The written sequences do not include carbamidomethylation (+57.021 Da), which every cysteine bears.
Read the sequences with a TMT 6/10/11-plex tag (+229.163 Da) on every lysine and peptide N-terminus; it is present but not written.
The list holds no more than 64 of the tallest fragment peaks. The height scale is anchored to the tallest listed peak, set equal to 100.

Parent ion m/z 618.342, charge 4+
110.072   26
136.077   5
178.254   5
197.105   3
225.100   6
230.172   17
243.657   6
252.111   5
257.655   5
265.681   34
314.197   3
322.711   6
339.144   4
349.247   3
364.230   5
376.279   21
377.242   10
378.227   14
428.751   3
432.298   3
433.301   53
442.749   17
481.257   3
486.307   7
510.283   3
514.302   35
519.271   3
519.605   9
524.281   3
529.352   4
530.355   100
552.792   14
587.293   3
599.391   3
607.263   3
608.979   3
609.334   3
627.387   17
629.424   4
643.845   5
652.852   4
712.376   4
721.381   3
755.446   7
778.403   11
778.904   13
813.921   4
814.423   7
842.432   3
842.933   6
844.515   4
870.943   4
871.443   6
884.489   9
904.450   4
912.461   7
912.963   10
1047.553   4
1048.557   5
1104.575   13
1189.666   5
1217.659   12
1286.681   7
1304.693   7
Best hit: FHLQEYGISHNAGGTVPGK 99%
Theoretical neutral mass: 2469.3170 Da; Matched intensity: 91%; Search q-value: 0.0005; Species: Desulfitobacterium hafniense; Precursor neutral mass: 2469.339 Da
Peak annotations: 376.28 y1, 433.30 y2, 530.36 y3, 265.68 y3²⁺, 629.42 y4, 844.52 y7, 377.24 b1, 514.30 b2, 257.66 b2²⁺, 627.39 b3, 314.20 b3²⁺, 755.45 b4, 378.23 b4²⁺, 884.49 b5, 442.75 b5²⁺, 1047.55 b6, 524.28 b6²⁺, 1104.58 b7, 552.79 b7²⁺, 1217.66 b8, 609.33 b8²⁺, 1304.69 b9, 652.85 b9²⁺, 721.38 b10²⁺, 481.26 b10³⁺, 778.40 b11²⁺, 519.27 b11³⁺, 813.92 b12²⁺, 842.43 b13²⁺, 870.94 b14²⁺, 1286.68 b9-H2O, 643.85 b9-H2O²⁺, 712.38 b10-H2O²⁺, 912.46 b15-H2O²⁺, 912.96 b15-NH3²⁺, 349.25 a1, 486.31 a2, 599.39 a3, 1189.67 a8, 197.11 int(SH-CO), 225.10 int(SH), 252.11 int(HN), 339.14 int(SHN), 110.07 imm(H), 136.08 imm(Y), 230.17 intact tag, 778.90 b11²⁺ isotope, 814.42 b12²⁺ isotope, 842.93 b13²⁺ isotope, 871.44 b14²⁺ isotope, 1048.56 b6 isotope

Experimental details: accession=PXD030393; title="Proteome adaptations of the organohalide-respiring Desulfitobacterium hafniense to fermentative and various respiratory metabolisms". Sample from Desulfitobacterium hafniense DCB-2. Experimental condition: strain: DCB-2; material: cells; extract: OFF-Gel peptide fraction; fraction: 09. Enzymatic digestion was performed using trypsin. Mass spectrometer: Orbitrap Fusion Lumos. Fragmentation method: HCD.